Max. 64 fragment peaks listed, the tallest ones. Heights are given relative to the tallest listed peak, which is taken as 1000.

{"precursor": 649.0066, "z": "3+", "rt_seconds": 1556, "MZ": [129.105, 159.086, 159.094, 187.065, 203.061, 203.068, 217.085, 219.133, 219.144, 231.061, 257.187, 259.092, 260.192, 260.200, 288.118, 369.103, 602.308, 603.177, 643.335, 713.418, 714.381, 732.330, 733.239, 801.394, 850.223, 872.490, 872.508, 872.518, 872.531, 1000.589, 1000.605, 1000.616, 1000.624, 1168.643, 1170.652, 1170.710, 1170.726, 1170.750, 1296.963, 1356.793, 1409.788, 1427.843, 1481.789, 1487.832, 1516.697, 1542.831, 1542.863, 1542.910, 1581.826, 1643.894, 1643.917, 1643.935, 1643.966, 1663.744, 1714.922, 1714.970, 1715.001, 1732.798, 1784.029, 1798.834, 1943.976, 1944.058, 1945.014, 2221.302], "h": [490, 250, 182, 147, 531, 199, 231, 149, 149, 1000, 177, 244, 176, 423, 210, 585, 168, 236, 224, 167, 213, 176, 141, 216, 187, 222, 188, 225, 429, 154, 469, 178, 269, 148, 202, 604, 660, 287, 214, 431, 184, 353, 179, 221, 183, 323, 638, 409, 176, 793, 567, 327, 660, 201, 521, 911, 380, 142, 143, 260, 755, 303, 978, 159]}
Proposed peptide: DDATDAWGIKVERVEIK, firm
Mods: none
Formula: C85H137N23O29
Calculated monoisotopic mass: 1943.9953 Da
Error: +1.4 ppm
Explained intensity: 36%
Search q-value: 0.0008
Protein: Stomatin (STOM, P27105)
Protein positions: 179-195
Residues the ladder does not order: G8-I9, V11-E15, I16-K17
Assigned peaks:
129.105 → y1-H2O
159.094 → immonium W
203.068 → a2
231.061 → b2
260.200 → y2
288.118 → internal-DAT
643.335 → precursor-NH3+++
872.518 → y7
1000.616 → y8
1170.726 → y10
1356.793 → y11
1427.843 → y12
1542.863 → y13
1643.917 → y14
1714.970 → y15
1945.014 → precursor

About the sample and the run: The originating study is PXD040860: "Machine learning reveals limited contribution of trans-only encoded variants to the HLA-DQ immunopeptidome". Biological source: Homo sapiens. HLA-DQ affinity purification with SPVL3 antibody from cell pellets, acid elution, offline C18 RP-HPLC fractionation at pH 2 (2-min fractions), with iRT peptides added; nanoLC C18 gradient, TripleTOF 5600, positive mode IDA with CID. The sample: run type: fraction series; strain: IHW09100; material: HLA-homozygous B lymphoblastoid cells; medium: RPMI with 15% fetal bovine serum and sodium pyruvate; extract: HLA-DQ-bound peptides (SPVL3 antibody affinity eluate); fraction: RP-HPLC fraction 21. The workflow contained no protease digestion step. What were the spectra measured on? TripleTOF 5600.